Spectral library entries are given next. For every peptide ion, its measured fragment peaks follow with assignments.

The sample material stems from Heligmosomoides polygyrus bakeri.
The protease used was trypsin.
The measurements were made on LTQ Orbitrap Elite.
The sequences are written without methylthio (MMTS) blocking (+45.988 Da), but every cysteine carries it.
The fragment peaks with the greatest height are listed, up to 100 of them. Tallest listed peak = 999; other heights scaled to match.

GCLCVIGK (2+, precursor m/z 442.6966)
<peaks>
103.032, int 23
110.071, int 22
112.112, int 10
120.080, int 26
122.009, int 61
129.101, int 102 y1-H2O
131.027, int 429
136.075, int 76
140.123, int 18
147.112, int 111 y1
155.129, int 30
171.141, int 28
179.030, int 665 a2
183.143, int 54
187.100, int 61
189.123, int 10
193.072, int 19
197.128, int 13
204.134, int 712 y2
207.031, int 341
221.073, int 88
235.093, int 283 internal CL-CO
240.135, int 73
244.113, int 12
249.085, int 182
251.072, int 42
255.146, int 19
261.034, int 29
263.090, int 253 internal CL
275.093, int 31
282.181, int 30
299.208, int 22 y3-H2O
312.192, int 23
315.686, int 13
317.216, int 631 y3
320.109, int 148 b3
339.688, int 70 y6^2
362.160, int 316 internal LCV
371.164, int 18
374.154, int 20
379.219, int 31
398.167, int 25
416.287, int 341 y4
418.696, int 46
419.175, int 55 internal CVIG
433.712, int 40
447.246, int 29
477.824, int 17
517.281, int 40
548.200, int 34
565.284, int 999 y5
571.355, int 26
597.264, int 48
672.405, int 68
678.368, int 693 y6
732.317, int 35
769.458, int 101
</peaks>
Certainty: very strong

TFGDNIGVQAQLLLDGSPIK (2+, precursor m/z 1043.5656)
<peaks>
221.128, int 136 a2
226.118, int 69
228.134, int 54 internal NI
249.124, int 95 b2
287.101, int 46 internal GDN
306.144, int 41 b3
357.250, int 138 y3
400.185, int 55 internal GDNI
421.173, int 57 b4
453.163, int 53
501.304, int 150 y5
518.196, int 133 b5-NH3
526.169, int 96
535.215, int 135 b5
616.329, int 142 y6
620.304, int 112 a6
648.298, int 188 b6
687.312, int 86 b7-H2O
729.417, int 159 y7
804.390, int 123 b8
842.499, int 124 y8
955.579, int 168 y9
1083.639, int 165 y10
1154.681, int 372 y11
1282.735, int 562 y12
1381.817, int 204 y13
1438.827, int 999 y14
1551.937, int 106
</peaks>
Certainty: very strong

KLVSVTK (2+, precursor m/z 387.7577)
<peaks>
102.081, int 21
110.071, int 143
112.089, int 19
129.101, int 808 y1-H2O
136.080, int 63
147.112, int 256 y1
159.111, int 102
166.061, int 72
171.127, int 21
173.113, int 11
175.114, int 102
181.108, int 126
183.143, int 53
185.147, int 38
187.112, int 84
189.086, int 17
192.077, int 98
195.093, int 13
197.165, int 163
199.120, int 22
201.123, int 40 internal VT
204.134, int 14
209.103, int 286
217.082, int 17
225.160, int 108 b2-NH3
230.150, int 70 y2-H2O
242.185, int 61 b2
248.160, int 276 y2
268.166, int 28 internal VSV-H2O
274.182, int 16
282.179, int 32
286.177, int 20 internal VSV
288.200, int 429
313.260, int 13 a3
324.227, int 32 b3-NH3
341.253, int 49 b3
343.168, int 24
347.227, int 66 y3
352.180, int 365
357.203, int 16
370.218, int 107
372.175, int 25
379.245, int 999 p-NH3^2
381.247, int 46
391.196, int 28
393.251, int 26
403.231, int 58
406.209, int 30
411.260, int 31 b4-NH3
416.177, int 62
428.288, int 24 b4
430.232, int 14
434.262, int 235 y4
482.307, int 14
487.195, int 33
490.264, int 50
492.324, int 26
515.320, int 32 y5-H2O
527.357, int 84 b5
533.330, int 634 y5
543.267, int 26
549.268, int 11
563.268, int 12
566.294, int 290
589.332, int 93
593.371, int 13
600.407, int 18 a6
610.390, int 33 b6-H2O
628.404, int 75 b6
646.414, int 691 y6
656.400, int 36
703.353, int 21
706.332, int 24
</peaks>
Certainty: very strong

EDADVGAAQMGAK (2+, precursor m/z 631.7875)
<peaks>
102.054, int 26 a1
129.099, int 66
147.111, int 75 y1
175.119, int 12
181.060, int 13
187.087, int 63
197.128, int 18
217.088, int 44
225.126, int 39
227.069, int 62 b2-H2O
242.153, int 151
245.077, int 131 b2
258.134, int 12
260.197, int 165
270.125, int 39
275.171, int 56 y3
284.130, int 13
298.104, int 91 b3-H2O
302.098, int 45 internal DAD
316.115, int 33 b3
349.114, int 17
367.125, int 72
371.198, int 341
383.184, int 17
385.145, int 30
389.240, int 149
406.212, int 62 y4
413.131, int 185 b4-H2O
431.141, int 112 b4
456.274, int 23
466.258, int 83
484.263, int 134
502.268, int 53
516.208, int 34
530.210, int 18 b5
534.273, int 34 y5
569.220, int 25 b6-H2O
605.309, int 98 y6
613.358, int 999
676.345, int 69 y7
733.366, int 519 y8
832.435, int 112 y9
947.462, int 77 y10
</peaks>
Certainty: very strong